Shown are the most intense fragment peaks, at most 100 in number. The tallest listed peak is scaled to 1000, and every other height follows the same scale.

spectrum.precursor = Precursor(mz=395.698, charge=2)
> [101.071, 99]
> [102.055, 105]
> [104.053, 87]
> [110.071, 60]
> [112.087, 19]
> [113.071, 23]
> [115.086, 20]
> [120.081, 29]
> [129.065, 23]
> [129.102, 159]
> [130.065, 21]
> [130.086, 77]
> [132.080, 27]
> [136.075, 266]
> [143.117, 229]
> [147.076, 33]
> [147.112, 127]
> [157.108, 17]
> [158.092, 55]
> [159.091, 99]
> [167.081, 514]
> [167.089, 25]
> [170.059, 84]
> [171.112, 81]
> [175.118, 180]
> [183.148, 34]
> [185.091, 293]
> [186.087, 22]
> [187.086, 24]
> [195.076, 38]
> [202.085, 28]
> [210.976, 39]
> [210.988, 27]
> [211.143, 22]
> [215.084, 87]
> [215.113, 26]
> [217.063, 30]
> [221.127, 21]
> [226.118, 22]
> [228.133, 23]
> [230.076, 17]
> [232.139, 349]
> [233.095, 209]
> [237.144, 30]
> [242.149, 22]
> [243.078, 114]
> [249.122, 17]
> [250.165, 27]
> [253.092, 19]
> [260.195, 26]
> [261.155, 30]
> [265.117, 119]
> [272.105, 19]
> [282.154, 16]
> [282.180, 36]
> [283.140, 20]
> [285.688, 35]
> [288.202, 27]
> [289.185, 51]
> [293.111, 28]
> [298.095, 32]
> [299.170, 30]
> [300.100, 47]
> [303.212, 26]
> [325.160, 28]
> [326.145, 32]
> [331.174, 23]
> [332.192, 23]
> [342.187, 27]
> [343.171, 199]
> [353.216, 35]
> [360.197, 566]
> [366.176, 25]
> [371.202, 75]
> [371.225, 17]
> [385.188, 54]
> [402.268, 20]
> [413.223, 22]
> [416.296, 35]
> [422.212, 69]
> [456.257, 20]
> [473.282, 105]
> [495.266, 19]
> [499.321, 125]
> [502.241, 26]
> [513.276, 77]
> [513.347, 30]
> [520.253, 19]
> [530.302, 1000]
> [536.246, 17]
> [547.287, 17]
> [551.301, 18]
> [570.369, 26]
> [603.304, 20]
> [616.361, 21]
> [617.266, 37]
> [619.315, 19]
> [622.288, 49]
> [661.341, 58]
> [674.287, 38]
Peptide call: EMGLQGR, very strong
PTMs: none
Chemical formula: C31H55N11O11S
Intensity explained: 50%
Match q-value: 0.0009
Precursor neutral mass: 789.381 Da
Stretches of unproven order: none
Peak annotations:
101.071  immonium Q
102.055  a1
104.053  immonium M
112.087  immonium R-NH3
143.117  internal GL-CO
157.108  y1-H2O
158.092  y1-NH3
171.112  internal GL
175.118  y1
186.087  internal QG
215.113  y2-NH3
232.139  y2
233.095  a2
237.144  y4(2+)
242.149  internal LQ
243.078  b2-H2O
299.170  internal GLQ
300.100  b3-H2O
331.174  y6(2+)
342.187  y3-H2O
343.171  y3-NH3
360.197  y3
456.257  y4-NH3
473.282  y4
513.276  y5-NH3
530.302  y5
661.341  y6

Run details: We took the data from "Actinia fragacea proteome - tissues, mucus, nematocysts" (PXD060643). The sample is from Actinia fragacea. The sample was digested using trypsin. The peptides were measured on Q Exactive HF.